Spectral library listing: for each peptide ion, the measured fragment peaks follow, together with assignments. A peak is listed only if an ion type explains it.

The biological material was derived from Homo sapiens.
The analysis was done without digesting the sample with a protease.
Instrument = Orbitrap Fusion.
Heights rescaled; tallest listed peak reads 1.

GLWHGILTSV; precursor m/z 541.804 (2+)
(86.097 1.000) <imm L/I>
(110.072 0.074) <imm H>
(118.087 0.117) <y1>
(143.119 0.060) <a2>
(159.093 0.115) <imm W>
(205.120 0.211) <y2>
(306.169 0.062) <y3>
(483.266 0.053) <b9++>
(494.255 0.052) <b4>
(551.278 0.076) <b5>
(664.363 0.217) <b6>
(777.448 0.199) <b7>
(860.484 0.101) <b8-H2O>
(878.496 0.204) <b8>
(947.517 0.101) <b9-H2O>
(965.531 0.051) <b9>
(1082.609 0.996) <prec>
Conf.: very high

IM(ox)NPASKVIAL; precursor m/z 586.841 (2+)
(84.081 0.016) <imm K-NH3>
(86.096 0.065) <imm L/I>
(132.102 0.016) <y1>
(203.139 0.040) <y2>
(261.127 0.032) <b2>
(375.170 0.013) <b3>
(384.224 0.017) <int PASK>
(429.232 0.014) <b8++>
(485.773 0.031) <b9++>
(577.836 0.016) <prec-H2O++>
(596.379 0.012) <int PASKVI>
(798.511 0.027) <y8>
(857.459 0.045) <b8>
(912.555 0.029) <y9>
(970.544 0.087) <b9>
(1041.572 0.122) <b10>
(1172.677 1.000) <prec>
Conf.: very high

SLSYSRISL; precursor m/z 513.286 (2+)
(86.096 0.172) <imm L/I>
(132.102 0.034) <y1>
(136.076 0.041) <imm Y>
(173.128 0.457) <a2>
(201.123 0.175) <b2>
(219.134 0.042) <y2>
(223.108 0.063) <int SY-CO>
(251.103 0.029) <int SY>
(288.155 0.038) <b3>
(433.209 0.012) <b4-H2O>
(488.319 0.020) <y4>
(494.236 0.035) <int SYSR>
(575.351 0.140) <y5>
(694.351 0.056) <b6>
(738.413 0.153) <y6>
(807.434 0.135) <b7>
(825.444 1.000) <y7>
(876.457 0.014) <b8-H2O>
(894.465 0.073) <b8>
(938.534 0.012) <y8>
(1025.563 0.487) <prec>
Conf.: very high